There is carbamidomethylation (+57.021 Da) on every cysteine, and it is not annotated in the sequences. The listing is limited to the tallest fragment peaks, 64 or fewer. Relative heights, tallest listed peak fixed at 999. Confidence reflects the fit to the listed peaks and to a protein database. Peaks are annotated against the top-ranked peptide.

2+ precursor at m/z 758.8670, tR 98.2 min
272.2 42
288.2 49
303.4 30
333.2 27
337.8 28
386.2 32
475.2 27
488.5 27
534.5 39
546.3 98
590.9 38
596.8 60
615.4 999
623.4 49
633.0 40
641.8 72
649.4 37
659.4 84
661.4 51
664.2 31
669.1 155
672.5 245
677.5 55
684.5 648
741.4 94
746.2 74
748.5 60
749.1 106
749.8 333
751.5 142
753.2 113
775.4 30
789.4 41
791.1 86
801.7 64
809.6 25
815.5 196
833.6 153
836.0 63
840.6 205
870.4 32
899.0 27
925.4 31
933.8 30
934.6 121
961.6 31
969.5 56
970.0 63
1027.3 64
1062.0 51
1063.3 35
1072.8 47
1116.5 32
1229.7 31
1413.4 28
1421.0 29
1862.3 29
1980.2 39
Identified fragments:
ion	m/z
y2+ +PR	272.2
y4+ +SE	488.5
y6+ +PV	684.5
y8+ +GV	840.6
y11+ +PYE	1229.7
y11++	615.4
b2+ +WT	288.2
b5+ +PYE	677.5
b7+ +GV	833.6
b10+ +PVS	1116.5
b5-H2O+	659.4
b7-H2O+	815.5
a5+	649.4
precursor-H2O++	749.8
Best match: WTPYEGVPVSEPR
How sure: confident
PTMs: none | Molecular formula: C70H101N17O21 | Theoretical neutral mass: 1515.7358 Da | Error: -10.8 ppm | Explained intensity: 52% | Protein: GAF sensor domain-containing protein (dnl_27440, A0A975B7S1) | Neutral mass: 1515.719 Da

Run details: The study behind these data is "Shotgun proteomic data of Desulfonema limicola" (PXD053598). organism=Desulfonema limicola str. Jadebusen. Cell pellets lysed in urea/thiourea buffer, reduced, alkylated, trypsin in-solution digest; 1 µg peptides on nanoRSLC trap plus 25 cm C18 column, 240-min gradient, captive spray ESI positive, amaZon speed ETD ion trap, top-20 MS/MS. Protein cleavage by trypsin. Measured on Bruker Daltonics amaZon series. Fragments were measured at unit resolution, so match them within 0.5 m/z.